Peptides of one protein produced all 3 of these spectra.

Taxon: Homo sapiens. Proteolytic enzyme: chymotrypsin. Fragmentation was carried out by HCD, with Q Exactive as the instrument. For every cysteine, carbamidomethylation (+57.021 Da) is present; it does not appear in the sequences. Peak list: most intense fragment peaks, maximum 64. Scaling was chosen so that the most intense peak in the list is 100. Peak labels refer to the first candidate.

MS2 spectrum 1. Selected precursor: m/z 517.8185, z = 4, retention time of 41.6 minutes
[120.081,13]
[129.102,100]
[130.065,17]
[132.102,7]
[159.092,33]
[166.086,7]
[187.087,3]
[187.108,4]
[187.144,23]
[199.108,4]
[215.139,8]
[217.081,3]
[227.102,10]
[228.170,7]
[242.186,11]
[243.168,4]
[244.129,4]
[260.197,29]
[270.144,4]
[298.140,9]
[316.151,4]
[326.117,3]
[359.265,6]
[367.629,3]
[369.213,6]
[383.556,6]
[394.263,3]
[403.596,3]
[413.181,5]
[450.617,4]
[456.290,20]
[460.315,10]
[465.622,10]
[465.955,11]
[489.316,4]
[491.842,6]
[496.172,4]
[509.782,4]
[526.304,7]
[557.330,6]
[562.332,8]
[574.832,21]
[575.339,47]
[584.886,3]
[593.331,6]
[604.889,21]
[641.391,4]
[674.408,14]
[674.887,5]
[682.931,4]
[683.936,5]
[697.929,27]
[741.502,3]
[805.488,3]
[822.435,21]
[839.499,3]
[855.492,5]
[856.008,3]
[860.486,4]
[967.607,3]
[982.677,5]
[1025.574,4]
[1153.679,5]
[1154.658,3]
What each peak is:
* 132.102 = y1
* 260.197 = y2
* 359.265 = y3
* 460.315 = y4
* 575.339 = y5
* 674.408 = y6
* 860.486 = y7
* 593.331 = y10(2+)
* 242.186 = b2
* 982.677 = b9
* 491.842 = b9(2+)
* 604.889 = b11(2+)
* 403.596 = b11(3+)
* 697.929 = b12(2+)
* 465.622 = b12(3+)
* 243.168 = y2-NH3
* 557.330 = y5-H2O
* 298.140 = int. VDT-H2O
* 316.151 = int. VDT
* 413.181 = int. PEW
* 159.092 = Imm-W
* 465.955 = b12(3+) iso1
Best hit: LKKSGKLKVPEWVDTVKL
Est. probability: 99%
Close rivals: n/a

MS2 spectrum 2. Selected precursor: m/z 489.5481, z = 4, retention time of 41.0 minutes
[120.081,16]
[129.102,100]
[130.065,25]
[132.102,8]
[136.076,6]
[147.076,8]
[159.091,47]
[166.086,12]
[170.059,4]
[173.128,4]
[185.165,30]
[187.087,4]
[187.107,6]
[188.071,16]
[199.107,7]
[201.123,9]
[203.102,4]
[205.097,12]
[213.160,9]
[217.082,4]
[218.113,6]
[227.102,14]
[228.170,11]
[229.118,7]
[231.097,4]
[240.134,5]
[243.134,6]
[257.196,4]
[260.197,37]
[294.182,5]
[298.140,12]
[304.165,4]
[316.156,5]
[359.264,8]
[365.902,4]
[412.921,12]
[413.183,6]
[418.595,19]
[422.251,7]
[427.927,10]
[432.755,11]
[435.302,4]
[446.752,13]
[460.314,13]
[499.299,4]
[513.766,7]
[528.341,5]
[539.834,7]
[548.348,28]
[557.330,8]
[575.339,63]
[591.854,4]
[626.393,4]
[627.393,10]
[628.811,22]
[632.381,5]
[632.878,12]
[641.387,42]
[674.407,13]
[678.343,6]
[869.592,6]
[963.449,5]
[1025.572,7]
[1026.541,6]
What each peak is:
* 132.102 = y1
* 260.197 = y2
* 359.264 = y3
* 460.314 = y4
* 575.339 = y5
* 674.407 = y6
* 257.196 = b2
* 129.102 = b2(2+)
* 869.592 = b8
* 435.302 = b8(2+)
* 548.348 = b10(2+)
* 365.902 = b10(3+)
* 641.387 = b11(2+)
* 427.927 = b11(3+)
* 557.330 = y5-H2O
* 539.834 = b10-NH3(2+)
* 632.381 = b11-H2O(2+)
* 632.878 = b11-NH3(2+)
* 173.128 = int. TV-CO
* 199.107 = int. PE-CO
* 201.123 = int. TV
* 217.082 = int. DT
* 227.102 = int. PE
* 228.170 = int. KV
* 413.183 = int. PEW
* 159.091 = Imm-W
Best hit: KKSGKLKVPEWVDTVKL
Est. probability: 99%
Close rivals: n/a

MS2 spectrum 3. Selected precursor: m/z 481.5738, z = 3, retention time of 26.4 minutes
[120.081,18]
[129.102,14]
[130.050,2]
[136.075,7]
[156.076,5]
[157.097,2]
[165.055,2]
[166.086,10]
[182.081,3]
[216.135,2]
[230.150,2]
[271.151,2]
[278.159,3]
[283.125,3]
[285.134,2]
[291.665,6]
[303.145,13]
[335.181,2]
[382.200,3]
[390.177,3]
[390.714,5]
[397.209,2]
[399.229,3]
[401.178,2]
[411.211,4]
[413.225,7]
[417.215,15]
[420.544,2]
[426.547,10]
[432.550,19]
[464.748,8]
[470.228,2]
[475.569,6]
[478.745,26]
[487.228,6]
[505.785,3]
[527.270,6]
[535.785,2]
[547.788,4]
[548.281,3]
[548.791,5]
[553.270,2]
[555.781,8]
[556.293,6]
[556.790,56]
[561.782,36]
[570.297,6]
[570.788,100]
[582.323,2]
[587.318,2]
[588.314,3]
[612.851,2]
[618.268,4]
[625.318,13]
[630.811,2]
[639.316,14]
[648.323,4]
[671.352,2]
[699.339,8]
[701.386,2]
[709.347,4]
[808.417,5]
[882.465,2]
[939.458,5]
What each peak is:
* 166.086 = y1
* 303.145 = y2
* 390.177 = y3
* 487.228 = y4
* 618.268 = y5
* 271.151 = b3
* 278.159 = b5(2+)
* 335.181 = b6(2+)
* 413.225 = b8(2+)
* 478.745 = b9(2+)
* 527.270 = b10(2+)
* 570.788 = b11(2+)
* 639.316 = b12(2+)
* 285.134 = y2-H2O
* 709.347 = b7-NH3
* 808.417 = b8-NH3
* 939.458 = b9-NH3
* 470.228 = b9-NH3(2+)
* 561.782 = b11-H2O(2+)
* 475.569 = precursor-H2O(3+)
* 129.102 = int. GV-CO
* 157.097 = int. GV
* 120.081 = Imm-F
Best hit: GGRQRNGVMPSHF
Est. probability: 99%
Close rivals: n/a

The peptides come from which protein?
Small ribosomal subunit protein eS19 (RPS19, P39019).

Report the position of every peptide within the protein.
LKKSGKLKVPEWVDTVKL (22-39), KKSGKLKVPEWVDTVKL (23-39), GGRQRNGVMPSHF (80-92).

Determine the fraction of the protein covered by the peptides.
Residues covered: 31; residues in the protein: 145; coverage: 21%.